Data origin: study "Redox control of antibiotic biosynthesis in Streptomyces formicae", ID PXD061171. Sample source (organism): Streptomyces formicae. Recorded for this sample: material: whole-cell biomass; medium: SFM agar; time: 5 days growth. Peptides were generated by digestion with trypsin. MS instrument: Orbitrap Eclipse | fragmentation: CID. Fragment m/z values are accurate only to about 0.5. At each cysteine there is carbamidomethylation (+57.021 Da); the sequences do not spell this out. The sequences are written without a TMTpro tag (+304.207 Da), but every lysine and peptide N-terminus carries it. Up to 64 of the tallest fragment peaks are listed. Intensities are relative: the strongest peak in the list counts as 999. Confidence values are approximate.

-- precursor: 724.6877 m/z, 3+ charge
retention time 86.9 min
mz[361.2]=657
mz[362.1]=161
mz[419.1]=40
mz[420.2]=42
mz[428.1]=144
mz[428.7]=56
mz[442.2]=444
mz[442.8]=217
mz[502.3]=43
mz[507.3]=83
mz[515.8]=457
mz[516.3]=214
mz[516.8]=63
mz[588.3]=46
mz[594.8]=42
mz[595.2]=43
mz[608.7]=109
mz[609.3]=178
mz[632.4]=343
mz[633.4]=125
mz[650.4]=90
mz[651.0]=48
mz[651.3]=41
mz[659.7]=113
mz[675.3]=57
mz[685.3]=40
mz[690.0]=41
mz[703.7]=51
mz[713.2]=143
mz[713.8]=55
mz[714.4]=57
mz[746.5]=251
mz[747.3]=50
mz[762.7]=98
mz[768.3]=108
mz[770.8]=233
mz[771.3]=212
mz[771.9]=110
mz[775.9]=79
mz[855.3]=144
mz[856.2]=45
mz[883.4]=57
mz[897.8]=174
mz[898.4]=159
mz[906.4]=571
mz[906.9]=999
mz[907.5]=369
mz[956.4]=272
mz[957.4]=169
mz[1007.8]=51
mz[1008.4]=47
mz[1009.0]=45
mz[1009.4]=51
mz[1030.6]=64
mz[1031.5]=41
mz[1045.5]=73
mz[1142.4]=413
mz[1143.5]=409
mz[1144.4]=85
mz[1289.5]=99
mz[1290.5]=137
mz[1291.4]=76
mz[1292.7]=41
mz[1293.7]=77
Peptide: LVDNHFWTSYEDWR
Match probability: 99%
Not ruled out: none
Calculated mass: 2171.0397 Da; Intensity explained: 59%; Bond coverage: 8 of 13; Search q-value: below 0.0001; Protein: Peptidase C39-like domain-containing protein (KY5_1182c, A0A291Q361); Protein positions: 39-52; Taxon: Streptomyces formicae; Residues the ladder does not order: L1-D3, Y10-D12, W13-R14
Interpreted peaks: {"906.9": "b12(2+)", "361.2": "y2", "515.8": "b6(2+)", "442.2": "b5(2+)", "1142.4": "y8", "632.4": "b3", "956.4": "y7", "746.5": "b4", "770.8": "y11(2+)", "609.3": "b7(2+)", "897.8": "b12-17(2+) or b12-18(2+)", "957.4": "y7 M+1", "362.1": "y2 M+1", "855.3": "y6", "428.1": "y6(2+)", "633.4": "b3 M+1", "659.7": "b8(2+)", "768.3": "y5", "1289.5": "y9", "650.4": "b8-18(2+)", "1030.6": "b6", "883.4": "b5", "713.8": "y10(2+)", "747.3": "b4 M+1", "856.2": "y6 M+1", "1031.5": "b6 M+1"}